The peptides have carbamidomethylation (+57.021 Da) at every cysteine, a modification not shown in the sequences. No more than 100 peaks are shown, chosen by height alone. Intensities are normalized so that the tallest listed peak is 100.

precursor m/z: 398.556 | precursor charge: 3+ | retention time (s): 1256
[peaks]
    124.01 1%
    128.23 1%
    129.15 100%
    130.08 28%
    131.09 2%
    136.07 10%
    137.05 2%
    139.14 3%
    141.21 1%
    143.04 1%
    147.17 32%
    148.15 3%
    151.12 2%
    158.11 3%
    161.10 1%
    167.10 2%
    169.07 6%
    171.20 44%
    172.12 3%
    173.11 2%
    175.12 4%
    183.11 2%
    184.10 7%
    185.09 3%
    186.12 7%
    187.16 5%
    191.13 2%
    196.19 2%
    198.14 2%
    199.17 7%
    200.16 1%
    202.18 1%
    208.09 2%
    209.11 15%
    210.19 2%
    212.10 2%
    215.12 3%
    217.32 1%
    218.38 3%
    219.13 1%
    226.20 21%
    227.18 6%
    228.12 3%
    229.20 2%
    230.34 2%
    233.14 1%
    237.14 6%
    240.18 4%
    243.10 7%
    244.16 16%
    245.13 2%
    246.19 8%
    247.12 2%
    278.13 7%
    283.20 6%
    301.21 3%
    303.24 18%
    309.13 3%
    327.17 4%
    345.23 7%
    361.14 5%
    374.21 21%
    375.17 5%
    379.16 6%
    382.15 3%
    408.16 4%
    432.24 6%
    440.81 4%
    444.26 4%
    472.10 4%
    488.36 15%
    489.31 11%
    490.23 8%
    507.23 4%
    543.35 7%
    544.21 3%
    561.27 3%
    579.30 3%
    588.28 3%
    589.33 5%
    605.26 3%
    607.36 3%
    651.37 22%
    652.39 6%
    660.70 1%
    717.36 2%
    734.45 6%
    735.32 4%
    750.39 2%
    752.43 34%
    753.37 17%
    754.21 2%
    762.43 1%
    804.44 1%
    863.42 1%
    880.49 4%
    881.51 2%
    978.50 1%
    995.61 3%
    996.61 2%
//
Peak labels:
y1 +K	147.17
y2 +V	246.19
y3 +G	303.24
y4 +A	374.21
y5 +N	488.36
y6 +Y	651.37
y7 +T	752.43
y8 +K	880.49
y8(2+)	440.81
y9 +D	995.61
b2 +VV	199.17
b5 +DKT	543.35
y1-H2O	129.15
a2	171.20
immonium Y	136.07
y4 13C	375.17
b5 13C	544.21
y6 13C	652.39
y7 13C	753.37
y8 13C	881.51
y9 13C	996.61
Best candidate: VVDKTYNAGVK
Reliability: 99%
Chemical formula: C53H88N14O17
Bond coverage: 9 of 10
Protein: Elongation factor P (efp, A0QWR4)
Residues: 49-59
Species: Mycolicibacterium smegmatis
Stretches of unproven order: none

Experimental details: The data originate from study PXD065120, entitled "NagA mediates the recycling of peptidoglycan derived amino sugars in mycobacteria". The analysed material came from Mycolicibacterium smegmatis. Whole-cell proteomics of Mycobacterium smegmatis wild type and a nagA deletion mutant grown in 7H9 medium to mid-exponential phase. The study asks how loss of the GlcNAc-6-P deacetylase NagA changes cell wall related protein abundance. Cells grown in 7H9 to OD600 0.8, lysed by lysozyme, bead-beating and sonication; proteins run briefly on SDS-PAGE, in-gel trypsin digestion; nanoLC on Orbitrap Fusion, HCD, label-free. Protease: trypsin. Instrument of acquisition: Orbitrap Fusion. MS2 resolution: low (0.5 m/z tolerance).